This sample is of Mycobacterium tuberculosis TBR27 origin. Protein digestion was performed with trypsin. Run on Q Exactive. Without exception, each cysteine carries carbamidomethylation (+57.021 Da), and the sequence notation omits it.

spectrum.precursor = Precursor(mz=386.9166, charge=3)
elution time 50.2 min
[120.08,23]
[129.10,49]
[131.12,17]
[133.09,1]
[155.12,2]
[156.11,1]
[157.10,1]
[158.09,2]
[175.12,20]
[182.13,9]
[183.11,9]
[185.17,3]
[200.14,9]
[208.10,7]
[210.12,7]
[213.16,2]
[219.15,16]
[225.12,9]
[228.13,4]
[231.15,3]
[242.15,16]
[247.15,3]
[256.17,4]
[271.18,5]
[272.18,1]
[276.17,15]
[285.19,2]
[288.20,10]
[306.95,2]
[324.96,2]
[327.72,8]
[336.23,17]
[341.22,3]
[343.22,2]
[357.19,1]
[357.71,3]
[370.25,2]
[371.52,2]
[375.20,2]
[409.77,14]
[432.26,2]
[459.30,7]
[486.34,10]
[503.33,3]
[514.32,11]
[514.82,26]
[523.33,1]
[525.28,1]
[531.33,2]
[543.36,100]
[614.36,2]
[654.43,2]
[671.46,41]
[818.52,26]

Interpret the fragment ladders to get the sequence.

A neutral mass of 1157.728 Da follows from the precursor at m/z 386.9166 with charge 3+.

y ladder (C-terminus first), start = water + proton (19.018):
y1 175.12: +156.10 = R
y2 288.20: +113.08 = L/I
y4 486.34: +198.14 = possibly V + V
y5 543.36: +57.02 = G
y6 671.46: +128.10 = K
y7 818.52: +147.06 = F
From the final y ion to the full peptide (MH+): 340.22 = an unread stretch

b ions in order from the N-terminus, measured from a proton (1.007):
b2 242.15: +241.14 = perhaps L/I + Q (order unknown)
b3 341.22: +99.07 = V

What the steps support is <241.14>VFKG<198.14>LR; they leave the rest open. Mass does not tell L from I, so L stands for either.

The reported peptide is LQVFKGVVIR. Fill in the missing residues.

LQ accounts for the 241.14 gap (calc. 241.143).
VV accounts for the 198.14 gap (calc. 198.137).
Peptide mass: 1157.728 Da (calculated).

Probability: 99%
Fragment annotation: y_5 = 543.36, int. GV-CO = 129.10, y_6 = 671.46, y_7 = 818.52, y_9-NH3(2+) = 514.82, imm F = 120.08, y_1 = 175.12, y_6(2+) = 336.23, b_2 = 242.15, int. VF-CO = 219.15, int. FK = 276.17, y_7(2+) = 409.77, y_2 = 288.20, y_4 = 486.34, b_2-NH3 = 225.12, int. QV-CO = 200.14, y_6-NH3(2+) = 327.72, y_8(2+) = 459.30, y_2-NH3 = 271.18, int. GVV = 256.17, int. QV = 228.13, int. VI-CO = 185.17, int. VF = 247.15, b_3 = 341.22, y_3-NH3 = 370.25, y_1-NH3 = 158.09, int. VI = 213.16, int. QVF = 375.20, y_6-NH3 = 654.43, int. KGV = 285.19, int. VFKG = 432.26, y_2-NH3 iso1 = 272.18, y_9(2+) = 523.33, int. GV = 157.10